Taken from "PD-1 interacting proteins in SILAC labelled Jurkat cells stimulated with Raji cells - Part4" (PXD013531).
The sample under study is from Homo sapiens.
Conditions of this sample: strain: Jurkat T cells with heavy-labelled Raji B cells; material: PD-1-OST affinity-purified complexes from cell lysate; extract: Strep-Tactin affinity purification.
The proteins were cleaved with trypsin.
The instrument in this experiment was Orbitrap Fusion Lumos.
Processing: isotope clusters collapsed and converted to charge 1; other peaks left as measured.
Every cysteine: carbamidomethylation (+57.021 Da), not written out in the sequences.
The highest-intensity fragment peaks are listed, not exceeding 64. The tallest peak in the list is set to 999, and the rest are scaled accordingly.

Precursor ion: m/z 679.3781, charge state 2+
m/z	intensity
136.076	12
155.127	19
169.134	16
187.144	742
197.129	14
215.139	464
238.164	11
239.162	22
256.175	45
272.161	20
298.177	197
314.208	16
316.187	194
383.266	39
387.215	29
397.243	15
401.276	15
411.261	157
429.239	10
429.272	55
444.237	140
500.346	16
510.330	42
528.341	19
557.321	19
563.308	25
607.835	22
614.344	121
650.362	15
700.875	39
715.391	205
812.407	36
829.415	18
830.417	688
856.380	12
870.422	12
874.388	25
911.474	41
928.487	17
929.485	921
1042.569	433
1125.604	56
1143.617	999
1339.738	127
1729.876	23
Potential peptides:
* TLTIVDTGIGMTK[Label:13C(6)15N(2)], 0.50
* TLTLVDTGIGMTK[Label:13C(6)15N(2)], 0.50
Ion assignments for the leading candidate: y1 +K[Label:13C(6)15N(2)] (155.127); y2 +T (256.175); y3 +M (387.215); y4 +G (444.237); y5 +I (557.321); y6 +G (614.344); y7 +T (715.391); y8 +D (830.417); y9 +V (929.485); y10 +I (1042.569); y11 +T (1143.617); b2 +TL (215.139); b3 +T (316.187); b4 +I (429.272); b5 +V (528.341); y2-H2O (238.164); y8-H2O (812.407); y9-H2O (911.474); y11-H2O (1125.604); y11-H2O²⁺ (563.308); b2-H2O (197.129); b3-H2O (298.177); b4-H2O (411.261); b5-H2O (510.330); a2 (187.144); a4 (401.276); a5 (500.346); int TGI (272.161); int TIV (314.208)